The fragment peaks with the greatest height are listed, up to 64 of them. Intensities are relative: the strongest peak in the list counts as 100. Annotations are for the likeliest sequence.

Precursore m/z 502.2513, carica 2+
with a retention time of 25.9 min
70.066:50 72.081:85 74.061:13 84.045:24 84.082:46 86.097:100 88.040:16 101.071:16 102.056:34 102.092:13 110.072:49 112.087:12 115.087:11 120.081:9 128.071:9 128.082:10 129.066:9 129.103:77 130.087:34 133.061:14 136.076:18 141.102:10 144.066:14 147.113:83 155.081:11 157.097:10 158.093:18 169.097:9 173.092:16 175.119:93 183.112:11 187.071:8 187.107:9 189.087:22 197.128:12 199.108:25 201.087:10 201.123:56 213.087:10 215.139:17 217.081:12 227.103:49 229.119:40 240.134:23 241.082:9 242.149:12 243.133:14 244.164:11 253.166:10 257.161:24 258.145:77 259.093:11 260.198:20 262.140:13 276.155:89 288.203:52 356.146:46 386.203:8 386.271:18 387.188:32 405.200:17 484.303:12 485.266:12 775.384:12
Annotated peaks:
imm(V)	72.081
imm(E-H2O)	84.045
imm(K-NH3)	84.082
imm(L/I)	86.097
imm(Q)	101.071
imm(E)	102.056
y1-H2O	129.103
y1-NH3	130.087
y1	147.113
a2	201.123
b2	229.119
y2-H2O	258.145
y2	276.155
y3-H2O	386.203
y3-NH3	387.188
y6	775.384
Possible identities:
  VEEELQEK - very likely, 90%
Share of listed intensity explained: 47% | Bond coverage: 3 of 7 | Measured neutral mass: 1002.488 Da | Residues the ladder does not order: V1-E2, E3-Q6

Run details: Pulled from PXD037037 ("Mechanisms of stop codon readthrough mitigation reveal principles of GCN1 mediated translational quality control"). Organisms in this study: Caenorhabditis elegans and Homo sapiens. Digestion was done with trypsin. The instrument was Q Exactive HF, and the fragmentation method was HCD.